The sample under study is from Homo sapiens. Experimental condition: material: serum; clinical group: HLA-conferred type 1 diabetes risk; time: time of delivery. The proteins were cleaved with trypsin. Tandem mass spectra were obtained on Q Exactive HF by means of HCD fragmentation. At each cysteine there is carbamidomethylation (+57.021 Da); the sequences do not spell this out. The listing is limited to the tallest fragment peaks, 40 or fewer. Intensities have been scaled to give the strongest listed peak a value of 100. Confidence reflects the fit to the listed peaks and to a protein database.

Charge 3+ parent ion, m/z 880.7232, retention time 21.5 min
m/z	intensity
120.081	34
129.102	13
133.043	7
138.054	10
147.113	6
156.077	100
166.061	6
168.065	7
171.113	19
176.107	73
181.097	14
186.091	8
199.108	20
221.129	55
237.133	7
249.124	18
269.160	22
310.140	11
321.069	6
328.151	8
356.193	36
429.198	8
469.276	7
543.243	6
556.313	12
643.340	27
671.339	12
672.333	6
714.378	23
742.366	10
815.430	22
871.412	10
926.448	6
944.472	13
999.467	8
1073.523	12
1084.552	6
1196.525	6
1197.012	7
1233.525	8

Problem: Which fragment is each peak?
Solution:
ion	m/z
y(1)	156.077
y(2)	269.160
y(3)	356.193
y(4)	469.276
y(5)	556.313
y(6)	643.340
y(7)	714.378
y(8)	815.430
y(9)	944.472
y(10)	1073.523
y(21)²⁺	1196.525
b(2)	249.124
y(9)-H2O	926.448
a(2)	221.129
int TP-CO	171.113
int TP-H2O	181.097
int TP	199.108
int PTE-H2O	310.140
int CC	321.069
int PTE	328.151
int TPTE	429.198
int PTETN	543.243
int PTETNK	671.339
immonium F	120.081
immonium C(cam)	133.043

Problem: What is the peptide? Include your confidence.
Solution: FTPTETNKAEQCCEETASSISLH
Confidence: 99%

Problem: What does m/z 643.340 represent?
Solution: The signal at m/z 643.340 corresponds to y(6), namely the last 6 residues (SSISLH), charge 1+.

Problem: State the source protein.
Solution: Complement component C9 (C9, P02748), residues 243 to 265.

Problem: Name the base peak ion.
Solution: What appears at m/z 156.077 is y(1), namely the last residue (H), charge 1+.